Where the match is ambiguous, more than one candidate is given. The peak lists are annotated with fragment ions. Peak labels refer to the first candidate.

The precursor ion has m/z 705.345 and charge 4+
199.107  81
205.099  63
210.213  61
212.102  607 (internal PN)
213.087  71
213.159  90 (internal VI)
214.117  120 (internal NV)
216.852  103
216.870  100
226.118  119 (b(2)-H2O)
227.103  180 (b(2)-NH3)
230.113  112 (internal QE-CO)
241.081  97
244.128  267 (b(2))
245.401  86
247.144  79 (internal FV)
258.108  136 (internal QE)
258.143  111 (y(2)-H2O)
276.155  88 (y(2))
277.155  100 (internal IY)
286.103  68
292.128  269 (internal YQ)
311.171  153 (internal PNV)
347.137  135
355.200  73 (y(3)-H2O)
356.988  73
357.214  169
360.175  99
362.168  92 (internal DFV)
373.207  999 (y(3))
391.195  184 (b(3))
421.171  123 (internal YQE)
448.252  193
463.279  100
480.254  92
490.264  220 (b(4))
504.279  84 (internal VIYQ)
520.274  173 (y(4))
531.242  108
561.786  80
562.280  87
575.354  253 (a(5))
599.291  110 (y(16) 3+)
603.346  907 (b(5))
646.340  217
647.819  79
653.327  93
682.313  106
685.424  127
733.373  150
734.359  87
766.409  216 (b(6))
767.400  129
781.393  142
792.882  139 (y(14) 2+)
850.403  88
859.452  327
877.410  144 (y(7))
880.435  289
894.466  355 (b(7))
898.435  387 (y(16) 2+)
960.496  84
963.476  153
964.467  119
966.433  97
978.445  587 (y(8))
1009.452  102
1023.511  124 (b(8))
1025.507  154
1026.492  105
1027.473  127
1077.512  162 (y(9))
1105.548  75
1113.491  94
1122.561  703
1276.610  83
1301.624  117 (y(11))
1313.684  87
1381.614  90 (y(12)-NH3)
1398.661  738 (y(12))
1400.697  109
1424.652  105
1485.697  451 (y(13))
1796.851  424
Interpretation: KDFVIYQEPNVSPSHVTENNFPEK (prob. 0.99)
Modifications: none
Calculated mass: 2817.3610 Da
Matched intensity: 59%
Source protein: ubiquitinyl hydrolase 1 (Otud4, A0ABK0LA32)
Protein's organism: Rattus norvegicus
Precursor neutral mass: 2817.351 Da

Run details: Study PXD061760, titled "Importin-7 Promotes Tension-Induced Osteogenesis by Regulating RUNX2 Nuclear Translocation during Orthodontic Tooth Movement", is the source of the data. The sample originates from Rattus norvegicus. Digestion protease: trypsin. Measurements were performed with Q Exactive as the instrument. The software merged each recognised isotope cluster into one peak at charge 1.